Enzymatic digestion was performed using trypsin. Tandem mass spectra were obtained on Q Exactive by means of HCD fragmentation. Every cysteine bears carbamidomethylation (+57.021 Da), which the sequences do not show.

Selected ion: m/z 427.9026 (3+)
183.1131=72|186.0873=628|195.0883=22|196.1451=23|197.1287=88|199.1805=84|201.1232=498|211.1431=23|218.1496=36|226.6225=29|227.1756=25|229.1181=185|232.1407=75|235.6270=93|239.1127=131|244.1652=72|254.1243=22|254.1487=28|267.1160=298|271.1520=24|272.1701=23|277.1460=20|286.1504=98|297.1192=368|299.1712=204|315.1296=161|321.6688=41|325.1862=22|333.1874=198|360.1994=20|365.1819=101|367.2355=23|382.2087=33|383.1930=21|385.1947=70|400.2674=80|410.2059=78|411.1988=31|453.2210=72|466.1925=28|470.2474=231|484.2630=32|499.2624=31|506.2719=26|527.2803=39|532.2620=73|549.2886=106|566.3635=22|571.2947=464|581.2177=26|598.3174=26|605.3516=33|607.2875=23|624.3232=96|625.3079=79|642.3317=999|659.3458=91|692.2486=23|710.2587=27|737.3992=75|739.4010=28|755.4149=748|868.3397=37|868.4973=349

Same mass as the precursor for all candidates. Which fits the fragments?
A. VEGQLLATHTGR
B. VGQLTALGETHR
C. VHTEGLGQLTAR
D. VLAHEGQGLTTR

A, peptide VEGQLLATHTGR.

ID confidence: 0.99
Ion assignments: 186.09: GQ internal; 199.18: LL-CO internal; 201.12: a2; 226.62: y4-H2O++; 227.18: LL internal; 229.12: b2; 232.14: y2; 235.63: y4++; 239.11: TH internal; 277.15: y5-H2O++; 286.15: y5++; 297.12: EGQ-H2O internal; 299.17: GQL internal; 315.13: EGQ internal; 321.67: y6++; 333.19: y3; 411.20: ATHT internal; 453.22: y4-NH3; 470.25: y4; 527.28: b5; 571.29: y5; 624.32: y6-H2O; 625.31: y6-NH3; 642.33: y6; 737.40: y7-H2O; 755.41: y7; 868.50: y8